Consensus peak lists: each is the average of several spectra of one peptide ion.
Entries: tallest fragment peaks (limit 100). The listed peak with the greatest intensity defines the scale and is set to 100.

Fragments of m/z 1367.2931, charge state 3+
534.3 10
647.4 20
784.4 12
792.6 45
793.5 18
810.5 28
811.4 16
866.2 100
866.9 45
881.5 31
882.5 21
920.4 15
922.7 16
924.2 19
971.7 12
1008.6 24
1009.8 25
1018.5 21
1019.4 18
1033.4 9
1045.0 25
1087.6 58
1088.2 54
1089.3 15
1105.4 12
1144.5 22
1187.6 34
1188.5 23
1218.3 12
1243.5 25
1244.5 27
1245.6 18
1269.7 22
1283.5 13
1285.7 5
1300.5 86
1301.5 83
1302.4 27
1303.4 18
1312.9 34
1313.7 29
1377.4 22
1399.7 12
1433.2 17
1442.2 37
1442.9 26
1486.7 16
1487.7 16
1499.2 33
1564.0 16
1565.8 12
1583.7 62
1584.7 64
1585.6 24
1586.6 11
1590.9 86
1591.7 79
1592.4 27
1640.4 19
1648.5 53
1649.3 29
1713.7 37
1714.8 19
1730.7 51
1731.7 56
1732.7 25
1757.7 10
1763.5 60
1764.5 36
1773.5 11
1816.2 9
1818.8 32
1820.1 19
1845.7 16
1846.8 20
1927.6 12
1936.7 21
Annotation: 534.3: y5; 647.4: y6; 810.5: y7; 881.5: y8; 1018.5: y9; 1243.5: y11; 1300.5: y12; 1399.7: y13; 1486.7: y14; 1583.7: y15; 1730.7: y16; 1845.7: y17; 1008.6: y19(2+); 1087.6: y21(2+); 1144.5: y22(2+); 1187.6: y23(2+); 1312.9: y25(2+); 1377.4: y26(2+); 1590.9: y30(2+); 1648.5: y31(2+); 1763.5: y33(2+); 920.4: b8; 1105.4: b10; 1218.3: b11; 1283.5: y12-NH3; 811.4: y7+i; 882.5: y8+i; 1301.5: y12+i; 1487.7: y14+i; 1584.7: y15+i; 1731.7: y16+i; 1846.8: y17+i
Candidates: {"APM[+15.9949]MQTEDGQIEESYSISAGLDFPSVGPQHAYLNSTGR": 0.50, "APMM[+15.9949]QTEDGQIEESYSISAGLDFPSVGPQHAYLNSTGR": 0.50}

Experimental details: The biological source of the sample is Escherichia coli. Ions fragmented via CID. Fragment m/z values are accurate only to about 0.5.